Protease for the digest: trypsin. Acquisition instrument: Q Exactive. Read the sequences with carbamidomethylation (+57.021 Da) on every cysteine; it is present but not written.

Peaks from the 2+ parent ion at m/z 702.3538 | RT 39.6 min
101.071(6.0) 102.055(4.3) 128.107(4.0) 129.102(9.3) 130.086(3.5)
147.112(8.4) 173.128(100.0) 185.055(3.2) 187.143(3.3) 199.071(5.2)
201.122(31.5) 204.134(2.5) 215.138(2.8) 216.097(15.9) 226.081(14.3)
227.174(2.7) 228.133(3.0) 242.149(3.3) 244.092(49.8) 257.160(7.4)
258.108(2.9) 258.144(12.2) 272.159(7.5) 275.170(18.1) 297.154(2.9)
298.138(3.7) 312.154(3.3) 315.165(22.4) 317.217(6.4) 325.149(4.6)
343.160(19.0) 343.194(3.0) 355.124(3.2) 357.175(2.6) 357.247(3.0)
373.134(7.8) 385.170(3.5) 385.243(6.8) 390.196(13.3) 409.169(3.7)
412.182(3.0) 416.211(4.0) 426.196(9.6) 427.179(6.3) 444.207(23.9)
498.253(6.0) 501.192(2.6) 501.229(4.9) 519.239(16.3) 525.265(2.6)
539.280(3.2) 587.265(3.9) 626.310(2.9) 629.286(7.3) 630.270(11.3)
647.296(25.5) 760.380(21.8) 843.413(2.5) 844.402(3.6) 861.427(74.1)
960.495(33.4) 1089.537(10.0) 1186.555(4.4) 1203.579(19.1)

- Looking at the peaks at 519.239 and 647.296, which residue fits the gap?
  That is a gap of 128.057, so it matches glutamine (Q) (residue mass 128.059).

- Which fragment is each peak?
  147.112 y1 +K | 275.170 y2 +Q | 390.196 y3 +D | 519.239 y4 +E | 647.296 y5 +Q | 760.380 y6 +I | 861.427 y7 +T | 960.495 y8 +V | 1089.537 y9 +E | 1203.579 y10 +N | 201.122 b2 +SI | 315.165 b3 +N | 444.207 b4 +E | 129.102 y1-18 | 130.086 y1-17 | 257.160 y2-18 | 258.144 y2-17 | 501.229 y4-18 | 629.286 y5-18 | 630.270 y5-17 | 843.413 y7-18 | 844.402 y7-17 | 1186.555 y10-17 | 297.154 b3-18 | 298.138 b3-17 | 426.196 b4-18 | 427.179 b4-17 | 525.265 b5-18 | 626.310 b6-18 | 173.128 a2 | 416.211 a4 | 187.143 TI-28 internal | 215.138 TI internal | 216.097 NE-28 internal | 226.081 NE-18 internal | 228.133 IN internal | 242.149 IQ internal | 244.092 NE internal | 258.108 QE internal | 325.149 NEV-18 internal | 343.160 NEV internal | 343.194 TIQ internal | 355.124 QED-18 internal | 357.175 INE internal | 373.134 QED internal | 501.192 QEDQ internal | 101.071 immonium Q | 102.055 immonium E

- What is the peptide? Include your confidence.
  SINEVTIQEDQK
Posterior probability: 99%

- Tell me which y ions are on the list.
  y1, y2, y3, y4, y5, y6, y7, y8, y9 and y10.

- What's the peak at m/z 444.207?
  m/z: 444.207 | Ion: b4 | Description: the first 4 residues (SINE), charge 1+

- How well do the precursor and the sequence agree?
  Using the theoretical m/z of 702.3543, one obtains an error of -0.7 ppm.